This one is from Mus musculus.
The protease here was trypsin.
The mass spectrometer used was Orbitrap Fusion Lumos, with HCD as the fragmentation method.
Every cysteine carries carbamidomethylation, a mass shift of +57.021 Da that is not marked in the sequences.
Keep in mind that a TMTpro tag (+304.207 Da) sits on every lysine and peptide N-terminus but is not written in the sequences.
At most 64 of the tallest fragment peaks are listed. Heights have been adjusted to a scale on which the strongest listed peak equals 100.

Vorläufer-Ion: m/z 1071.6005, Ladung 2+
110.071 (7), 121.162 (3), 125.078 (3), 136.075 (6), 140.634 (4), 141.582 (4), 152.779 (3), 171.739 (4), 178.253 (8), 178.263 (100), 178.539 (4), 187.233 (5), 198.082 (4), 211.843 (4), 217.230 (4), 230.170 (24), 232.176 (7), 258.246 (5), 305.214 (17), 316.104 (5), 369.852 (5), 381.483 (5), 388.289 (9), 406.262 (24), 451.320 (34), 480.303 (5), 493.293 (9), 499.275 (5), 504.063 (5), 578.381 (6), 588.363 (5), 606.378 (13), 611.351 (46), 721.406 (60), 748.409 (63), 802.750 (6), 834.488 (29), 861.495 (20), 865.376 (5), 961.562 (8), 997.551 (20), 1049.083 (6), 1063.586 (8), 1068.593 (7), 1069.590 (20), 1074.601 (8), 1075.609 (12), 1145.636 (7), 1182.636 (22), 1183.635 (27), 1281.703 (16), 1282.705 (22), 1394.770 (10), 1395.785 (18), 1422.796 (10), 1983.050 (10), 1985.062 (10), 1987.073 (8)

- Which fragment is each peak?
  immonium H: 110.071
immonium Y: 136.075
tag ion: 305.214
b1: 406.262
y1: 451.320
b2: 493.293
a3: 578.381
b3-H2O: 588.363
b3: 606.378
y2: 611.351
b4: 721.406
y3: 748.409
b5: 834.488
y4: 861.495
b6: 997.551
b7: 1068.593
y6: 1074.601
y7: 1145.636
b8: 1182.636
b8 M+1: 1183.635
b9: 1281.703
b9 M+1: 1282.705

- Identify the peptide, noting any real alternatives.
  - TSLDLYANVIHCK 0.99

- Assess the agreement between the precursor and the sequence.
  Calculated m/z: 1071.5973; error: +3.0 ppm.

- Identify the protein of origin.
  Isocitrate dehydrogenase [NAD] subunit gamma 1, mitochondrial (Idh3g, P70404), residues 137 to 149.